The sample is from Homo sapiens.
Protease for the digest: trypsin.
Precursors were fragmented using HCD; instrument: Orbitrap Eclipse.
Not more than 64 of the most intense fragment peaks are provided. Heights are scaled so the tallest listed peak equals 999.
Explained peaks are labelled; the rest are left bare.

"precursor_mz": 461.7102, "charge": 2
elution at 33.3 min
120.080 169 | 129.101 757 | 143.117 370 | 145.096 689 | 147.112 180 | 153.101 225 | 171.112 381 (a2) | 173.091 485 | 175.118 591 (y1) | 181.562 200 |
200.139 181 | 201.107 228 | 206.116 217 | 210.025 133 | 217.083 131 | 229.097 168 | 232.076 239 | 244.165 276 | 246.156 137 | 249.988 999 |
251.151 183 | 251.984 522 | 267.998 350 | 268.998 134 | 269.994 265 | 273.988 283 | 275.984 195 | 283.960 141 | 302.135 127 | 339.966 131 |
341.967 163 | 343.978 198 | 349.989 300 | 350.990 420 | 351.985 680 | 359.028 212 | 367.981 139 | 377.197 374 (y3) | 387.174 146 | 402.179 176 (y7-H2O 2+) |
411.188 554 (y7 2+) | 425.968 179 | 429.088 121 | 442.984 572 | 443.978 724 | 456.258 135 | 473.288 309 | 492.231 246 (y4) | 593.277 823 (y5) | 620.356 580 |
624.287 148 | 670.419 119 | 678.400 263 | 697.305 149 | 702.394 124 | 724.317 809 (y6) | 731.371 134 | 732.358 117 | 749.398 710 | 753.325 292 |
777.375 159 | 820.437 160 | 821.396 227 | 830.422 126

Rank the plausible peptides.
TPMTDVCR
How sure: 99%
Next best: n/a

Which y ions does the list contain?
y1, y3, y4, y5, y6 and y7.

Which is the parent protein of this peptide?
Laminin subunit beta-1 (LAMB1, P07942), residues 749 to 756.